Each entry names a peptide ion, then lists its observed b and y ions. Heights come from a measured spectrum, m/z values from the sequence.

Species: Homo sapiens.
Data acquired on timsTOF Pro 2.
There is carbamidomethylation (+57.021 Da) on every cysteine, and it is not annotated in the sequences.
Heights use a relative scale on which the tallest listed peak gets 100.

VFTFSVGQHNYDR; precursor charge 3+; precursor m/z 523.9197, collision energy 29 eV
247.144;7 [b2]
290.146;8 [y2]
348.192;14 [b3]
352.659;14 [y5^2]
416.688;10 [y6^2]
445.199;19 [y7^2]
453.209;10 [y3]
494.733;6 [y8^2]
538.249;31 [y9^2]
567.252;16 [y4]
611.784;37 [y10^2]
662.307;100 [y11^2]
704.311;22 [y5]
735.842;17 [y12^2]
832.370;1 [y6]
866.441;6 [b8]
889.391;34 [y7]
988.460;5 [y8]
1003.500;4 [b9]
1075.492;14 [y9]
1222.560;3 [y10]

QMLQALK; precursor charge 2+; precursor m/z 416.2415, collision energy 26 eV
260.106;20 [b2]
260.197;44 [y2]
331.234;45 [y3]
373.190;26 [b3]
459.293;100 [y4]
572.286;56 [b5]
572.377;76 [y5]
703.417;38 [y6]

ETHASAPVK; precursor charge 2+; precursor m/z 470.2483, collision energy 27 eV
343.234;38 [y3]
368.156;67 [b3]
414.271;47 [y4]
439.194;45 [b4]
501.303;21 [y5]
572.340;36 [y6]
597.263;100 [b6]
694.315;30 [b7]
709.399;17 [y7]
793.384;38 [b8]

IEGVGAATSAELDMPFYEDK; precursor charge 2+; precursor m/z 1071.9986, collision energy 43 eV
456.245;43 [b5]
527.282;57 [b6]
554.246;39 [y4]
598.320;100 [b7]
699.367;53 [b8]
701.314;40 [y5]
786.399;18 [b9]
798.367;60 [y6]
857.436;33 [b10]
929.407;7 [y7]
986.479;7 [b11]
1044.434;47 [y8]
1099.563;43 [b12]
1157.518;10 [y9]
1214.590;22 [b13]
1345.630;16 [b14]
1357.598;24 [y11]
1444.630;16 [y12]

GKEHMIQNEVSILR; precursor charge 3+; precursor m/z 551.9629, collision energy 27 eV
288.203;34 [y2]
294.197;40 [y5^2]
488.319;29 [y4]
534.251;45 [b9^2]
583.266;40 [b5]
583.785;36 [b10^2]
587.388;100 [y5]
627.301;44 [b11^2]
696.350;44 [b6]
716.430;52 [y6]
734.882;59 [y12^2]
824.408;40 [b7]
830.473;50 [y7]
938.451;35 [b8]
958.532;40 [y8]

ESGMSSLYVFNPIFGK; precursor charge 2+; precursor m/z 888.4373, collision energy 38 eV
217.082;18 [b2]
274.103;23 [b3]
351.203;26 [y3]
405.144;4 [b4]
492.176;26 [b5]
561.340;45 [y5]
579.208;32 [b6]
675.382;47 [y6]
692.292;49 [b7]
822.451;100 [y7]
855.355;35 [b8]
921.519;52 [y8]
954.424;32 [b9]
1084.583;82 [y9]
1101.492;24 [b10]
1197.667;11 [y10]
1215.535;6 [b11]
1284.699;4 [y11]
1371.731;23 [y12]
1425.672;10 [b13]
1559.793;28 [y14]
1572.740;16 [b14]

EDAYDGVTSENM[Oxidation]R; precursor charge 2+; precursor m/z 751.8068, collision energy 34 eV
316.114;100 [b3]
594.204;59 [b5]
652.272;81 [y5]
750.294;92 [b7]
753.320;80 [y6]
1024.436;41 [y9]

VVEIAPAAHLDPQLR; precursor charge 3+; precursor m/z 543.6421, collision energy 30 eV
328.187;30 [b3]
439.746;31 [y7^2]
441.271;18 [b4]
475.264;52 [y8^2]
510.783;38 [y9^2]
512.308;21 [b5]
513.314;76 [y4]
559.309;76 [y10^2]
594.828;60 [y11^2]
628.341;32 [y5]
651.370;21 [y12^2]
715.891;100 [y13^2]
741.425;26 [y6]
751.435;19 [b8]
765.425;58 [y14^2]
878.484;42 [y7]
888.494;19 [b9]
949.521;27 [y8]
1020.559;32 [y9]
1117.611;21 [y10]
1188.648;10 [y11]

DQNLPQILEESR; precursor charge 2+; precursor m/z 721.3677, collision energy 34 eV
244.093;24 [b2]
262.151;6 [y2]
358.136;44 [b3]
391.194;19 [y3]
471.220;19 [b4]
520.236;27 [y4]
633.320;23 [y5]
746.404;15 [y6]
809.415;3 [b7]
874.463;10 [y7]
922.499;10 [b8]
971.516;100 [y8]
1051.542;13 [b9]
1084.600;18 [y9]
1198.643;15 [y10]